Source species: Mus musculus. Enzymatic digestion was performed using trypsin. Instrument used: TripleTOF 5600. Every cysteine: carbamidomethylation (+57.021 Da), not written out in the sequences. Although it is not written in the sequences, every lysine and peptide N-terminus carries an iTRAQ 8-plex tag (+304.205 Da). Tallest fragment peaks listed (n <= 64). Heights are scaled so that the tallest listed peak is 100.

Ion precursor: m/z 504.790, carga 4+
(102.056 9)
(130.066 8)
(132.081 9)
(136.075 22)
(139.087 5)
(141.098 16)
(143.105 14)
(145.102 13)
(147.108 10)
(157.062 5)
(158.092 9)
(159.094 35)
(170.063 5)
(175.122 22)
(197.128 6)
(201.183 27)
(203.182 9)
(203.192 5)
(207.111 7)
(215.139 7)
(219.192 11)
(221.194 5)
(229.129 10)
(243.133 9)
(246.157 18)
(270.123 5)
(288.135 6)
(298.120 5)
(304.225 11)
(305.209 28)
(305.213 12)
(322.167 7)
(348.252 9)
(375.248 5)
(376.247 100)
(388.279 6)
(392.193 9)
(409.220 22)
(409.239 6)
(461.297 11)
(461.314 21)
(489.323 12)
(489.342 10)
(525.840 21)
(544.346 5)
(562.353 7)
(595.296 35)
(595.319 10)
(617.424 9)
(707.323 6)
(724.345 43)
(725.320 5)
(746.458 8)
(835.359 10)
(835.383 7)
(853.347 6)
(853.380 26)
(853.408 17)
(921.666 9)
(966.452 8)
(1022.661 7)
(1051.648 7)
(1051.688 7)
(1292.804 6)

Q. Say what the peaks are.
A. y(1) +R = 175.122, y(2) +A = 246.157, y(3) +Y = 409.220, y(4) +W = 595.296, y(5) +E = 724.345, y(6) +E = 853.380, y(7) +L = 966.452, b(1) +A = 376.247, b(2) +I = 489.342, b(3)++ +K = 461.314, b(4)++ +E = 525.840, b(6) +LE = 1292.804, y(1)-NH3 = 158.092, y(2)-NH3 = 229.129, y(3)-NH3 = 392.193, y(5)-NH3 = 707.323, y(6)-H2O = 835.383, a(1) = 348.252, internal EL-CO = 215.139, internal EL = 243.133, internal KE = 562.353, E immonium = 102.056, Y immonium = 136.075, W immonium = 159.094, intact tag = 305.213

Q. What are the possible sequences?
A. AIKELEEWYAR
Probability: 99%

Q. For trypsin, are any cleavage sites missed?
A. No cut occurred after K3, so the count is 1.

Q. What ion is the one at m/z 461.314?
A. mz=461.314; ion=b(3)++; description=the first 3 residues (AIK), charge 2+

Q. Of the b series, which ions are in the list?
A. b1, b2, b3, b4 and b6.

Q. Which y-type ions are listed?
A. y1, y2, y3, y4, y5, y6 and y7.